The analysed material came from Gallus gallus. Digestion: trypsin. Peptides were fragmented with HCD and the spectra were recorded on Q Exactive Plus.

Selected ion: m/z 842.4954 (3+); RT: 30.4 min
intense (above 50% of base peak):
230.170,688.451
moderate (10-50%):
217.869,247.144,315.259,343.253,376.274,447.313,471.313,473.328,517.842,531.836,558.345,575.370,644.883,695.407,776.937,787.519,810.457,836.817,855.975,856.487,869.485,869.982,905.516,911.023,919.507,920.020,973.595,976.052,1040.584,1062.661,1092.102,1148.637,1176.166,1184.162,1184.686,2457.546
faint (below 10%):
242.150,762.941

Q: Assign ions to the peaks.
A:
mz,ion
376.274,y1+
447.313,y2+
575.370,y3+
688.451,y4+
787.519,y5+
973.595,y6+
911.023,y11++
1092.102,y14++
343.253,b1+
471.313,b2+
558.345,b3+
1062.661,b5+
531.836,b5++
644.883,b7++
695.407,b8++
776.937,b9++
869.982,b10++
919.507,b11++
976.052,b12++
315.259,a1+
836.817,precursor-NH3+++
242.150,LQ internal
230.170,intact tag

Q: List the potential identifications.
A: [+229.1629]-IQSFK[+229.1629]PETYWVLQAK[+229.1629]
Est. probability: 0.99

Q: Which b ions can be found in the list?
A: b1, b2, b3, b5, b7, b8, b9, b10, b11 and b12.

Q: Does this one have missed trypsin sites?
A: None were missed.

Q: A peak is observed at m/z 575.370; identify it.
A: The m/z 575.370 peak is y3+, meaning the last 3 residues (QAK), charge 1+.

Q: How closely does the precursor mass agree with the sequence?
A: Expected m/z 842.4960; deviation -0.7 ppm.